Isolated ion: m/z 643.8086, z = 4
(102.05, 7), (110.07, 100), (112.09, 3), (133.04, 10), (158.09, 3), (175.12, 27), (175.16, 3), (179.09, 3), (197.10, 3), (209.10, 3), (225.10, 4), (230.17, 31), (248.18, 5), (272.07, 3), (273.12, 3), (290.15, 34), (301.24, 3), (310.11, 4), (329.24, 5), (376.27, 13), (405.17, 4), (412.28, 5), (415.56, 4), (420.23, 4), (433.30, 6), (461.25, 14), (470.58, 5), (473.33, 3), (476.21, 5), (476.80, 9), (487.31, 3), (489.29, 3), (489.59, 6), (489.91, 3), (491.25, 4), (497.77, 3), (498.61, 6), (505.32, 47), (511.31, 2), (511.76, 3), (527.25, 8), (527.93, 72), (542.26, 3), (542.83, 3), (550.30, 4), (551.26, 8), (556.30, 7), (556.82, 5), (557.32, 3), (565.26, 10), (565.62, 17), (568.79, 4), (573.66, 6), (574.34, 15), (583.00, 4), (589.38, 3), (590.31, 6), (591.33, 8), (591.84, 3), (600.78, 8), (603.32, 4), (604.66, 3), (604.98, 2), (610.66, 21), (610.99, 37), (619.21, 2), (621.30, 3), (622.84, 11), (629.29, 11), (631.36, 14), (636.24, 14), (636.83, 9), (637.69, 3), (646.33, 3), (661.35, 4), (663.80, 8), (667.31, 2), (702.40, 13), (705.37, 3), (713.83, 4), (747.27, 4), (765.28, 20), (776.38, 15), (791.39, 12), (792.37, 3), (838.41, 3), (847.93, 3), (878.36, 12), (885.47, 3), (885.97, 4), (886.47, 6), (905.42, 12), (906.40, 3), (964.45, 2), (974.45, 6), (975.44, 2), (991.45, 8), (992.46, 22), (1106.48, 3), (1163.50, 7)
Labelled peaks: [(175.12, "y1"), (290.15, "y2"), (405.17, "y3"), (476.21, "y4"), (636.24, "y5"), (765.28, "y6"), (878.36, "y7"), (991.45, "y8"), (1106.48, "y9"), (1163.50, "y10"), (329.24, "b1"), (412.28, "b3++"), (476.80, "b4++"), (556.82, "b5++"), (636.83, "b6++"), (705.37, "b7++"), (470.58, "b7+++"), (489.59, "b8+++"), (791.39, "b9++"), (527.93, "b9+++"), (847.93, "b10++"), (565.62, "b10+++"), (603.32, "b11+++"), (646.33, "b12+++"), (158.09, "y1-NH3"), (273.12, "y2-NH3"), (619.21, "y5-NH3"), (310.11, "y5-NH3++"), (747.27, "y6-H2O"), (301.24, "a1"), (487.31, "K(+229.16)E internal"), (102.05, "imm E"), (110.07, "imm H"), (112.09, "imm R-NH3"), (133.04, "imm C(cam)"), (230.17, "cleaved tag")]
Peptide candidates:
  (+229.16)-VHK(+229.16)EC(+57.02)C(+57.02)HGDLLEC(+57.02)ADDR [very high]
Explained intensity: 50%
Backbone bonds with an ion: 15 of 16
Organism: Bos taurus
Neutral mass: 2571.205 Da

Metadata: Material from Bos taurus was analysed. Sample conditions: material: serum; time: 12-24 h after calving; mixed groups: retained placenta and physiologic puerperium samples plus pooled internal standard. Proteins were subjected to digestion with trypsin. Acquisition was done on Q Exactive.